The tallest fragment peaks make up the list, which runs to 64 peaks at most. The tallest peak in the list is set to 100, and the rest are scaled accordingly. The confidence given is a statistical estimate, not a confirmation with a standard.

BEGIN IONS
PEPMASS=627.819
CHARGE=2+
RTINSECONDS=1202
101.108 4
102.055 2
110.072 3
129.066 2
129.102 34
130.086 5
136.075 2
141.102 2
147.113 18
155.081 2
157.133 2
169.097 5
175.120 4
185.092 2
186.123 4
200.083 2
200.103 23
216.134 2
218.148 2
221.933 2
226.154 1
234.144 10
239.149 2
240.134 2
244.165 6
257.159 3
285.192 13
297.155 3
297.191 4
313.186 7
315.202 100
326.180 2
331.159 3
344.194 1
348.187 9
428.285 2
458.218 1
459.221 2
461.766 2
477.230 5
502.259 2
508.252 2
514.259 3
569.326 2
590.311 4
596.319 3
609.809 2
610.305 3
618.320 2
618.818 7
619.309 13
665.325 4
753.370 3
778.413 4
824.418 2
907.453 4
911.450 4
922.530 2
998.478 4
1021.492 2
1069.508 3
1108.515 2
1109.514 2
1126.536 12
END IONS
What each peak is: 147.11: y1 +K, 234.14: y2 +S, 348.19: y3 +N, 477.23: y4 +E, 590.31: y5 +L, 753.37: y6 +Y, 824.42: y7 +A, 911.45: y8 +S, 998.48: y9 +S, 1069.51: y10 +A, 1126.54: y11 +G, 186.12: b2 +KG, 257.16: b3 +A, 344.19: b4 +S, 502.26: b6 +SA, 665.33: b7 +Y, 778.41: b8 +L, 907.45: b9 +E, 1021.49: b10 +N, 1108.52: b11 +S, 129.10: y1-H2O, 130.09: y1-NH3, 216.13: y2-H2O, 331.16: y3-NH3, 459.22: y4-H2O, 1109.51: y11-NH3, 169.10: b2-NH3, 239.15: b3-H2O, 240.13: b3-NH3, 326.18: b4-H2O, 101.11: a1, 618.82: precursor-H2O++, 619.31: precursor-NH3++, 102.06: immonium E, 136.08: immonium Y
Putative peptide: KGASSAYLENSK - secure, 99%
Mods: none
Molecular formula: C53H87N15O20
Calculated monoisotopic mass: 1253.6252 Da
Explained intensity: 48%
Cleavages seen: 11 of 11
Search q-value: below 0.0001
Source protein: Ubiquitin-protein ligase E3A (UBE3A, Q05086)
Location: 90-101
Order not fixed by the main ion series: none

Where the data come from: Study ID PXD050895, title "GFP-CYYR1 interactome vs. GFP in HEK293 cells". Taxonomy: Homo sapiens. GFP-Trap pull-down from transfected HEK293 lysates, on-bead trypsin/LysC digestion, C18 StageTip desalting; nanoLC (50 cm C18, 91 min gradient) on Q Exactive HF-X, data-dependent top-20 HCD, label-free quantification. Recorded for this sample: strain: HEK293; material: cell lysate; extract: GFP-Trap affinity pull-down. Protein cleavage by trypsin. The instrument in this experiment was Q Exactive HF-X; ions were fragmented by HCD.